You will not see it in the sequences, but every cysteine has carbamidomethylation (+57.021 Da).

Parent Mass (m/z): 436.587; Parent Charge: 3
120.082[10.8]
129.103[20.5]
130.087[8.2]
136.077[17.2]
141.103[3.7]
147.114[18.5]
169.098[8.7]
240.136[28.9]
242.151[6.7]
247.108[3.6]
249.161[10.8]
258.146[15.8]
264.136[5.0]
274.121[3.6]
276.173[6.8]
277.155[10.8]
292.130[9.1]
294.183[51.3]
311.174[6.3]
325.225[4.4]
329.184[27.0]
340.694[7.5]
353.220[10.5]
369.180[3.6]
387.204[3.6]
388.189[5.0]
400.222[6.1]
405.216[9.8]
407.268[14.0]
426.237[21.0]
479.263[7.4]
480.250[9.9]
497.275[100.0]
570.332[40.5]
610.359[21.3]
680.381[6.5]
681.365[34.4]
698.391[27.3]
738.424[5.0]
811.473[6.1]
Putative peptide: KEPAALQYIFK
Probability: 99%
Mods: none; Intensity explained: 86%; Cleavages seen: 8 of 10; Taxon: Homo sapiens; Measured neutral mass: 1306.739 Da
Explained peaks: 147.11 = y1 | 294.18 = y2 | 407.27 = y3 | 570.33 = y4 | 698.39 = y5 | 811.47 = y6 | 258.15 = b2 | 426.24 = b4 | 497.28 = b5 | 610.36 = b6 | 738.42 = b7 | 129.10 = y1-H2O | 130.09 = y1-NH3 | 276.17 = y2-H2O | 277.16 = y2-NH3 | 681.37 = y5-NH3 | 240.14 = b2-H2O | 169.10 = b3-H2O²⁺ | 479.26 = b5-H2O | 480.25 = b5-NH3 | 242.15 = int. LQ | 264.14 = int. QY-CO | 292.13 = int. QY | 353.22 = int. PAAL | 369.18 = int. EPAA | 405.22 = int. LQY | 120.08 = F immonium | 136.08 = Y immonium

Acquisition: The material is from Homo sapiens. Enzymatic digestion was performed using trypsin. Fragmentation used: HCD.